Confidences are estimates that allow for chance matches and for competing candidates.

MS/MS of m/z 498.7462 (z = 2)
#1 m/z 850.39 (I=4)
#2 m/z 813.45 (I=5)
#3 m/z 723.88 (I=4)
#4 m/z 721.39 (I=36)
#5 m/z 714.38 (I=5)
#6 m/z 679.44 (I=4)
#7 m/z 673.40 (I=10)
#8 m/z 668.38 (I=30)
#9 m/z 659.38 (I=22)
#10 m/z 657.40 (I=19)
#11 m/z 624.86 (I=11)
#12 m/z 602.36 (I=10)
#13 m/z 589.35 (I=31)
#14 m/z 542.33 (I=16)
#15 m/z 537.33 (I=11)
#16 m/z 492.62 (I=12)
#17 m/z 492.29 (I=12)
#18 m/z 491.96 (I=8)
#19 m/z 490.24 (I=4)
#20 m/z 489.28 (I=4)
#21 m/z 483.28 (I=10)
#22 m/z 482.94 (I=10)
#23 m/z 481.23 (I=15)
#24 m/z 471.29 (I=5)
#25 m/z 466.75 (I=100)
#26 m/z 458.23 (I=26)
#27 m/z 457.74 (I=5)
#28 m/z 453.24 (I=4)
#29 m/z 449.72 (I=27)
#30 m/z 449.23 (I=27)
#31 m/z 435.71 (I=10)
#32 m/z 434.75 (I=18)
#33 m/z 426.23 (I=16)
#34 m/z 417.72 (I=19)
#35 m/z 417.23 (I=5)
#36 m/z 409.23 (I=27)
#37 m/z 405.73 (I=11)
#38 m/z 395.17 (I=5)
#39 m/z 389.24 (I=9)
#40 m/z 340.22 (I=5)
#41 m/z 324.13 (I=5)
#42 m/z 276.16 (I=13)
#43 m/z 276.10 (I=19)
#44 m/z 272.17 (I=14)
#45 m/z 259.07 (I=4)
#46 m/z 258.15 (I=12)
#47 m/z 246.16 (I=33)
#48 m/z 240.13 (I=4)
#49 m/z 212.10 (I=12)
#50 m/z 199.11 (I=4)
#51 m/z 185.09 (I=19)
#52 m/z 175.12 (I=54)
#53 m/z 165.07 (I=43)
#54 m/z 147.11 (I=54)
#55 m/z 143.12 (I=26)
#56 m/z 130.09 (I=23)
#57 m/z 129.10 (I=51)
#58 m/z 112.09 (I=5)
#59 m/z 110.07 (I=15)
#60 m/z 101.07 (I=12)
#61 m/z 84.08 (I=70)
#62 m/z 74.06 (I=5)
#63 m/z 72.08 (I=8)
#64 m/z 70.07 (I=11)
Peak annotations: [(466.75, "precursor-CH4SO++"), (84.08, "imm. K-NH3"), (147.11, "y1"), (129.10, "y1-H2O"), (721.39, "y6"), (130.09, "y1-NH3"), (276.10, "b2"), (276.16, "y2"), (101.07, "imm. Q"), (212.10, "b2-CH4SO"), (258.15, "y2-H2O"), (389.24, "y3"), (850.39, "b7"), (259.07, "b2-NH3"), (490.24, "precursor-NH3++")]
Proposed peptide: M(ox)QGM(ox)KLEK
Confidence in the match: almost certain
Elemental formula: C40H73N11O14S2
Theoretical neutral mass: 995.4780 Da
Mass error: -0.1 ppm

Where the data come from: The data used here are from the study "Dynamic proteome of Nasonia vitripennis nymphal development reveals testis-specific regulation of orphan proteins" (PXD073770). Source species: Nasonia vitripennis. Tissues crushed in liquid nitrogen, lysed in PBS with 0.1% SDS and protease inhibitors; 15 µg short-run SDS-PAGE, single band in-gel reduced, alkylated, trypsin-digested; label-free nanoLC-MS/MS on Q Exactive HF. For digestion, trypsin was used. Run on Q Exactive HF.